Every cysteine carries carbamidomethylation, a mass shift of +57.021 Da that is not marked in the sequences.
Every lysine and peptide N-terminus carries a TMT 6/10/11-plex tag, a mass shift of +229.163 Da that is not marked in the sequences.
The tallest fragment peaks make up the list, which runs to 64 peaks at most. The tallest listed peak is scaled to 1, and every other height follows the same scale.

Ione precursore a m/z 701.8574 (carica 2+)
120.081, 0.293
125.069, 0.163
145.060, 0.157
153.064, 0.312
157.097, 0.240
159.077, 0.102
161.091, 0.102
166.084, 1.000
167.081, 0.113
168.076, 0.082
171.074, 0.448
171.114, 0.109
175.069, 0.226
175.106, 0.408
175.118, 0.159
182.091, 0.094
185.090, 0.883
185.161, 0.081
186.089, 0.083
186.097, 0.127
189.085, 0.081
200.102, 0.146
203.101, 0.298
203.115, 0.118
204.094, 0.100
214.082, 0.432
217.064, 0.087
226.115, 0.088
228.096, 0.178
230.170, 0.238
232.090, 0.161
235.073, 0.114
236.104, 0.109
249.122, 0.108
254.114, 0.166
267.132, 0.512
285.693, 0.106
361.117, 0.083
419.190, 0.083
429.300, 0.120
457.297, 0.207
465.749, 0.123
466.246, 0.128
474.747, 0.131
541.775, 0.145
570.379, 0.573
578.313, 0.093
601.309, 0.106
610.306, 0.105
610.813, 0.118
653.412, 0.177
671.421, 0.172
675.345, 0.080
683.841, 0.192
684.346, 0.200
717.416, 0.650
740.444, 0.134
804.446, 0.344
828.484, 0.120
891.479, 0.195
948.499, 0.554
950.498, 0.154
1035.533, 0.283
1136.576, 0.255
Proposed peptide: QVLM[Oxidation]SSGSTTF (confidence 99%)
Molecular formula: C57[13C]4H100N13[15N]O21S
Calculated mass: 1401.7013 Da
Precursor error: -0.7 ppm
Backbone bonds with an ion: 9 of 10
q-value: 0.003
Neutral mass: 1401.700 Da
Specificity: one end was not made by the enzyme
Residues the ladder does not order: Q1-V2
Peak annotations: immonium F 120.081; y1 166.084; SSG-H2O internal 214.082; cleaved tag 230.170; SSG internal 232.090; y2-H2O 249.122; y2 267.132; a2 429.300; b2 457.297; b3 570.379; b4-CH4SO 653.412; b4 717.416; b5-CH4SO 740.444; b5 804.446; b6 891.479; b7 948.499; b8 1035.533; b9 1136.576

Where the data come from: Sample conditions: organism: Haematococcus pluvialis; material: extracellular vesicles from culture medium; treatment: high light (350 µmol/m2/s) and sodium acetate (45 mM) stress; extract: exosome protein extraction kit, tryptic peptides; method: TMT labelling, HPLC fractionation, LC-MS/MS. Digestion of the proteins employed trypsin.